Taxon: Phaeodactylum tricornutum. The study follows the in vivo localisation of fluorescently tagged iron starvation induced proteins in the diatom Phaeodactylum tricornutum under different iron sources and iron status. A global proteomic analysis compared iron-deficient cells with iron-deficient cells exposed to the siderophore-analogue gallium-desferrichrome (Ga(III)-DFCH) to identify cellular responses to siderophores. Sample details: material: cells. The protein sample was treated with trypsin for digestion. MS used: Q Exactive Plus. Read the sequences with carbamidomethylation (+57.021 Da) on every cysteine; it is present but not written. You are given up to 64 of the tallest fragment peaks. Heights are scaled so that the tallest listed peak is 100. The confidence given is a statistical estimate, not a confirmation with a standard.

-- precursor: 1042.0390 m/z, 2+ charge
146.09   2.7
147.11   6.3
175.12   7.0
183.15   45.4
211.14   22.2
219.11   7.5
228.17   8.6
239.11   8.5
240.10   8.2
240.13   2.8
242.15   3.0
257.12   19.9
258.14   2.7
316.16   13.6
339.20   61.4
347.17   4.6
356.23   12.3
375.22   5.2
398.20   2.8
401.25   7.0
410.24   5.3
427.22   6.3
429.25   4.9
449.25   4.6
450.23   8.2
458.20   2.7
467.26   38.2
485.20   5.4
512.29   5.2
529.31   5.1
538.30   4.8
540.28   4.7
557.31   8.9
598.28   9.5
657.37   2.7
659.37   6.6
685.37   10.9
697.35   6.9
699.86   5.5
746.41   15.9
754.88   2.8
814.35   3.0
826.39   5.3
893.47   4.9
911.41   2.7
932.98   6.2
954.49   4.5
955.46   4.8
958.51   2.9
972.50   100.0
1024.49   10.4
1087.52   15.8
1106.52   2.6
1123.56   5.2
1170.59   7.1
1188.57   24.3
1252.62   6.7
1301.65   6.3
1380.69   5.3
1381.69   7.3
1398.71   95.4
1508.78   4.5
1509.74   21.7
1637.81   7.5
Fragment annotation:
147.11	y_1
375.22	y_3
659.37	y_6
746.41	y_7
972.50	y_9
1087.52	y_10
1188.57	y_11
1301.65	y_12
1398.71	y_13
699.86	y_13++
932.98	y_17++
219.11	b_2
316.16	b_3
429.25	b_4
557.31	b_5
685.37	b_6
258.14	y_2-H2O
954.49	y_9-H2O
955.46	y_9-NH3
1380.69	y_13-H2O
1381.69	y_13-NH3
1509.74	y_14-NH3
754.88	y_14-H2O++
1637.81	y_15-NH3
540.28	b_5-NH3
401.25	a_4
529.31	a_5
657.37	a_6
183.15	int PI-CO
211.14	int PI
242.15	int IQ
257.12	int QQ
339.20	int PIQ
410.24	int APIQ
427.22	int PITD
467.26	int PIQQ
485.20	int PESGN
598.28	int PESGNL
Best hit: FAPIQQPITDPESGNLVEK 99%
Elemental formula: C93H147N23O31
Monoisotopic mass: 2082.0633 Da
Share of listed intensity explained: 81%
Backbone bonds with an ion: 13 of 18
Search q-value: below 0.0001